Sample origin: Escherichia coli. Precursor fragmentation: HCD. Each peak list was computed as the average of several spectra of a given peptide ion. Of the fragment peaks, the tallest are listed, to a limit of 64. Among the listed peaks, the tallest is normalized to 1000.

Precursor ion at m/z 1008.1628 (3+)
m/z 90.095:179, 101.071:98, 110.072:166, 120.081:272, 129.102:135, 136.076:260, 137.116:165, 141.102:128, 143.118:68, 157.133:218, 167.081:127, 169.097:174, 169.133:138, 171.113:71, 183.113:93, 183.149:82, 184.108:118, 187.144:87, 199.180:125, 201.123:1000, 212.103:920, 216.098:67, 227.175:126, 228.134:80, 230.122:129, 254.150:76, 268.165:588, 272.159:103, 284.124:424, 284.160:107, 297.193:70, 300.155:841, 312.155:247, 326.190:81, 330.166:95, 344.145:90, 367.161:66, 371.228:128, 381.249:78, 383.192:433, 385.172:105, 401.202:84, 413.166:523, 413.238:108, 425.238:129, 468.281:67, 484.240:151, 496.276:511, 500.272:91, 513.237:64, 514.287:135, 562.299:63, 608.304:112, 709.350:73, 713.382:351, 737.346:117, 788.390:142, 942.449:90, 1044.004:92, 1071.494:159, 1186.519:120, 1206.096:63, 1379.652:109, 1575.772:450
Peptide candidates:
1. DIALTIPNLPADEVPVGK[Deamidated]DENDN[Deamidated]VEVSR[Deamidated] 20%
2. DIALTIPNLPADEVPVGK[Deamidated]DEN[Deamidated]DNVEVSR[Deamidated] 20%
3. DIALTIPN[Deamidated]LPADEVPVGK[Deamidated]DENDNVEVSR[Deamidated] 15%
4. something else 45%
Peak identities (top candidate): 201.123 a2, 254.150 internal PVG, 272.159 a3, 284.124 internal PAD, 300.155 b3, 344.145 internal DEV, 401.202 internal VGK[Deamidated]D, 413.166 internal PADE, 413.238 b4, 425.238 internal EVPV, 496.276 b5-H2O, 514.287 b5, 608.304 internal PNLPAD